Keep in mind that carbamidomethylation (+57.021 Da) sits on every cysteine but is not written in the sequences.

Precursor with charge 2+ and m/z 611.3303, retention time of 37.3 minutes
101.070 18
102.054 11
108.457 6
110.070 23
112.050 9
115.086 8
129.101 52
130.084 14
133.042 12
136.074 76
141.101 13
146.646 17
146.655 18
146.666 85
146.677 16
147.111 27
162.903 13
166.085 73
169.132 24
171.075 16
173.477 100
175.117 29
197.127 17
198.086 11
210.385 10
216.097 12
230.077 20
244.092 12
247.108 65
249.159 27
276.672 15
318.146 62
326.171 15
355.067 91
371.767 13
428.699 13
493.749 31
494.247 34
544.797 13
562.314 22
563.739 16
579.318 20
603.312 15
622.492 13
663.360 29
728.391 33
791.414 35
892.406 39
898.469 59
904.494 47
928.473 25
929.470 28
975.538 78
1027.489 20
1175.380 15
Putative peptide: VM(ox)ALQTSQSLK
ID confidence: 0.99
Elemental formula: C51H92N14O18S
Theoretical neutral mass: 1220.6435 Da
Labelled peaks: 101.070 is imm Q | 129.101 is y1-H2O | 130.084 is y1-NH3 | 147.111 is y1 | 247.108 is b2 | 318.146 is b3 | 562.314 is y5 | 663.360 is y6 | 791.414 is y7 | 904.494 is y8 | 975.538 is y9

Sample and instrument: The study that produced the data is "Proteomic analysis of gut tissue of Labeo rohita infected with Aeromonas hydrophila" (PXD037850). Source organism: Labeo rohita. The digest was prepared with trypsin. For these measurements the instrument was Orbitrap Fusion and fragmentation was done by HCD.